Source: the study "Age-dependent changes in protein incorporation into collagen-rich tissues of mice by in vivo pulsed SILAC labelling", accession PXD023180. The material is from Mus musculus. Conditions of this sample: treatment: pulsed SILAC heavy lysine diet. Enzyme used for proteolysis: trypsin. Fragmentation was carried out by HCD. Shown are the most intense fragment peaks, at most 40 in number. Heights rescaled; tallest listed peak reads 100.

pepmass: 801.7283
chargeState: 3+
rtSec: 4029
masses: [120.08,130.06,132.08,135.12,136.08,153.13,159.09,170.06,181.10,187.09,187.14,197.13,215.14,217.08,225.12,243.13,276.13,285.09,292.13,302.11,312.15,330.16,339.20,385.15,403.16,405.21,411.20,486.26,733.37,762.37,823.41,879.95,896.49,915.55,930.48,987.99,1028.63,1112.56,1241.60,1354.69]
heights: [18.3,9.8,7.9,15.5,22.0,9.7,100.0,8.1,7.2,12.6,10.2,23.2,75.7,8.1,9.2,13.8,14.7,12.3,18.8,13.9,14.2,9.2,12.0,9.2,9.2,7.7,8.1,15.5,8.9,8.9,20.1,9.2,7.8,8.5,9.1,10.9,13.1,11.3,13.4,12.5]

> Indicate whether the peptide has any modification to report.
Yes. Modification entry: a heavy SILAC label on K13 and a heavy SILAC label on K19.

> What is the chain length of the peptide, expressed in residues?
The peptide is 19 residues long.

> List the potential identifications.
1) ELWDTLYQLETDK[+6.0201]FEFGEK[+6.0201], probability 99%

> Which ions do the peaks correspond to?
imm(F) 120.08
y(1)-H2O 135.12
imm(Y) 136.08
y(1) 153.13
imm(W) 159.09
a(2) 215.14
int DT 217.08
b(2)-H2O 225.12
b(2) 243.13
int YQ 292.13
int WD 302.11
int DTL-H2O 312.15
int DTL 330.16
y(3) 339.20
int WDT-H2O 385.15
int WDT 403.16
int LYQ 405.21
b(3)-H2O 411.20
y(4) 486.26
y(12)-NH3^2+ 733.37
y(6) 762.37
y(13)^2+ 823.41
y(14)^2+ 879.95
y(7) 896.49
y(15)^2+ 930.48
y(16)^2+ 987.99
y(9) 1112.56
y(10) 1241.60
y(11) 1354.69

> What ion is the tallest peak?
The peak at m/z 159.09 is the ion imm(W), which here means the immonium ion of tryptophan.